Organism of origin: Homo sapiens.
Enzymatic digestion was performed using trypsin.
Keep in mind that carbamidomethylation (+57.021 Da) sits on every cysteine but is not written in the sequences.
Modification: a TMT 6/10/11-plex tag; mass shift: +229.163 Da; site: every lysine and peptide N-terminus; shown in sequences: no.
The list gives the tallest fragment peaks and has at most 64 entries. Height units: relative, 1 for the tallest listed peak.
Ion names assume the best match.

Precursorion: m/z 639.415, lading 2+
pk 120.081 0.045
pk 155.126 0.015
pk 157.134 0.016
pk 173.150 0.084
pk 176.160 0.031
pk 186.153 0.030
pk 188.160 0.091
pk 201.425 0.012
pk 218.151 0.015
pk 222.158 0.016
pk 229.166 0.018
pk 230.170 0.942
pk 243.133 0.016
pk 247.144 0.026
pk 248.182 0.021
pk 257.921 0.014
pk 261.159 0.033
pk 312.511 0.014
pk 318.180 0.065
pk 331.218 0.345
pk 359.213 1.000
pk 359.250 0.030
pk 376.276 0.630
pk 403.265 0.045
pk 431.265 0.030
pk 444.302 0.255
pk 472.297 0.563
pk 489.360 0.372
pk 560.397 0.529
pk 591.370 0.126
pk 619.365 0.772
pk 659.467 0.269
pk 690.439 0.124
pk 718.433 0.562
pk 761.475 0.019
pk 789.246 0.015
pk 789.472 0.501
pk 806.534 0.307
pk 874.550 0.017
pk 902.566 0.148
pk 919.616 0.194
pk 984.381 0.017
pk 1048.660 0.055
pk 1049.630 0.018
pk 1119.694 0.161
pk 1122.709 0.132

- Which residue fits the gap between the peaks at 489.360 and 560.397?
  Between the peaks lies a gap of 71.037, matching alanine (A), for which the residue mass is 71.037.

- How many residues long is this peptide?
  7 amino acid residues.

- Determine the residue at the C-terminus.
  Lysine, symbol K.

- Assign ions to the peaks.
  y1 376.276, y2 489.360, y3 560.397, y4 659.467, y5 806.534, y6 919.616, b1 359.213, b2 472.297, b3 619.365, b4 718.433, b5 789.472, y1-17 359.250, a1 331.218, a2 444.302, a3 591.370, a4 690.439, a5 761.475, FV internal 247.144, IF internal 261.159, FVA internal 318.180, IFVA internal 431.265, immonium F 120.081, intact tag 230.170

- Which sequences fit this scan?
  1) EIFVAIK - 99%

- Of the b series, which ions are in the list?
  b1, b2, b3, b4 and b5.